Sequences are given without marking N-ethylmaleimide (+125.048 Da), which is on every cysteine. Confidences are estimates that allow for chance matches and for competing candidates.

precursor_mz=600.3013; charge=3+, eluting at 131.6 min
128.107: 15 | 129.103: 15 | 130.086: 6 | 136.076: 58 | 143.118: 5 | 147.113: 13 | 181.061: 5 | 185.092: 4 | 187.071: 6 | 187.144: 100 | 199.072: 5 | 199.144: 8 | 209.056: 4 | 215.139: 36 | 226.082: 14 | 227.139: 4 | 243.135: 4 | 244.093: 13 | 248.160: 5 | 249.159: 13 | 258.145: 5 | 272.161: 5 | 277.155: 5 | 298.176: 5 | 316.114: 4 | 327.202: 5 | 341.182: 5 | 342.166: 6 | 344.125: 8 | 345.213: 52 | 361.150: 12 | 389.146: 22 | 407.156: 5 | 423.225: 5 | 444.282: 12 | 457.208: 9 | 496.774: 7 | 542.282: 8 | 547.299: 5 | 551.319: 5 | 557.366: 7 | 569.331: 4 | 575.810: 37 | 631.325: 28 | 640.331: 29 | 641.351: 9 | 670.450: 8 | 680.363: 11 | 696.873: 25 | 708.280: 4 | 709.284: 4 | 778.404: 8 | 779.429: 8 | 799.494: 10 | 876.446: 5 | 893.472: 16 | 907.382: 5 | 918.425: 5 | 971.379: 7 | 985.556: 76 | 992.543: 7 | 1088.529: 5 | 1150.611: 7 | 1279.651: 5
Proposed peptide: ENYLEGTVNVEKFEK
Estimated confidence: almost certain, 99%
PTMs: none | Intensity explained: 49% | Bond coverage: 12 of 14 | Measured neutral mass: 1797.882 Da
Matched peaks:
- Imm-Y, 136.076
- y10²⁺, 575.810
- internal LE-CO, 215.139
- y11²⁺, 640.331
- y11-H2O²⁺, 631.325
- y12²⁺, 696.873
- b3-H2O, 389.146
- y7, 893.472
- y1-H2O, 129.103
- b2-H2O, 226.082
- y1, 147.113
- b2, 244.093
- internal YL-CO, 249.159
- y5, 680.363
- y6, 779.429
- y13²⁺, 778.404
- y8, 992.543
- y10, 1150.611
- y8²⁺, 496.774
- y1-NH3, 130.086
- internal EG, 187.071
- b3, 407.156
- y4, 551.319
- y2-H2O, 258.145
- y3, 423.225
- y9²⁺, 547.299
- y7-NH3, 876.446
- internal YL, 277.155
- y11, 1279.651
- internal LE, 243.135

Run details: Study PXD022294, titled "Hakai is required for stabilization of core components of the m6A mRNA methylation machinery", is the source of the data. The sample comes from Drosophila melanogaster. Recorded for this sample: strain: S2R+; material: cells; genotype: control knockdown (lacZ dsRNA). Protein digestion was performed with trypsin. Instrument: Q Exactive Plus; fragmentation: HCD.